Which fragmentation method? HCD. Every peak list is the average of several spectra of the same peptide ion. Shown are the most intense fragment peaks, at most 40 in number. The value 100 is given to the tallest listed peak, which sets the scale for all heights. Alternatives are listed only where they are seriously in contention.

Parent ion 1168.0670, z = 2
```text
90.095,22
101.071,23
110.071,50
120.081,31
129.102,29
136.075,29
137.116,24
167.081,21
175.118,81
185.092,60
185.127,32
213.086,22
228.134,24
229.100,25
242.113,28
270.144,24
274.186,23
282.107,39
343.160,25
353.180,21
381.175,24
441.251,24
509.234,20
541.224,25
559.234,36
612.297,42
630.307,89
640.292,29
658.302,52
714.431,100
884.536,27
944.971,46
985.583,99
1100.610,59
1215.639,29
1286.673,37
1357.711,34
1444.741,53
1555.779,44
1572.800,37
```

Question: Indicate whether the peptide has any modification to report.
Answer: Yes, the peptide carries carbamidomethylation on M5.

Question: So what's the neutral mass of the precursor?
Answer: The neutral mass is 2334.119 Da, from (m/z − 1.00728) × 2.

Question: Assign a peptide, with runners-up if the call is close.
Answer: ASTTM(cam)DVQSAADDTGLPMLVVR, probable, 90%; else ASTTMD(cam)VQSAADDTGLPMLVVR, outside chance, 10%
The site of the modification is ambiguous.

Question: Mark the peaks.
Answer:
ion	m/z
Imm-Q	101.071
y1+	175.118
int. VQ	228.134
int. PM	229.100
b3-H2O+	242.113
y2+	274.186
b4-H2O+	343.160
int. PMLV	441.251
y6+	714.431
y8+	884.536
y9+	985.583
y10+	1100.610
y11+	1215.639
y12+	1286.673
y13+	1357.711
y14+	1444.741
y15-NH3+	1555.779
y15+	1572.800